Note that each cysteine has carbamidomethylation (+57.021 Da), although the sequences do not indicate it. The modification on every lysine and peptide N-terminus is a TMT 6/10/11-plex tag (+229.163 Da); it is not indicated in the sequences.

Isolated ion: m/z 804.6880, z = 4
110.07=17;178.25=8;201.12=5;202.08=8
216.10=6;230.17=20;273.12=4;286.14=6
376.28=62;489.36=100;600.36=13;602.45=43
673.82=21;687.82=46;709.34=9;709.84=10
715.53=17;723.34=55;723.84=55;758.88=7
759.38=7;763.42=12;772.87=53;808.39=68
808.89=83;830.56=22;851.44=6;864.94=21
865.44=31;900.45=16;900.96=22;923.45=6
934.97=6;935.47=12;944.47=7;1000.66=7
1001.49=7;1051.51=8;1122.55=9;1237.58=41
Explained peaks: 489.36 y2, 808.89 b12++ isotope, 808.39 b12++, 376.28 y1, 723.84 b10++ isotope, 723.34 b10++, 772.87 b11++, 687.82 b9++, 602.45 y3, 1237.58 b8, 865.44 b13++ isotope, 900.96 b14++ isotope, 830.56 y5, 864.94 b13++, 230.17 whole tag, 715.53 y4, 110.07 imm H, 900.45 b14++, 600.36 b3, 935.47 b15-H2O++ isotope, 763.42 b4, 1122.55 b7, 1051.51 b6, 202.08 SN internal, 1000.66 y7, 934.97 b15-H2O++, 286.14 GLD internal, 923.45 b5, 216.10 SQ internal, 273.12 ASN internal
Leading candidate: LQEYCQADHAVALASNSQGLDLILK (firm)
Elemental formula: C135[13C]8H233N35[15N]2O44S | Calculated monoisotopic mass: 3214.7062 Da | Precursor error: +5.2 ppm | Matched intensity: 91% | Bond coverage: 18 of 24 | From protein: DegT/DnrJ/EryC1/StrS aminotransferase (Dhaf_1037, B8FZM3) | Location: 43-67 | Organism: Desulfitobacterium hafniense | Order taken from the database: L1-E3, S15-Q18, G19-L20

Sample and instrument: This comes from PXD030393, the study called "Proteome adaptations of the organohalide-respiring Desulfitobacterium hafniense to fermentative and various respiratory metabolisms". Sample organism: Desulfitobacterium hafniense DCB-2. The sample: strain: DCB-2; material: cells; extract: OFF-Gel peptide fraction; fraction: 02. The proteins underwent trypsin digestion. The instrument in this experiment was Orbitrap Fusion Lumos; ions were fragmented by HCD.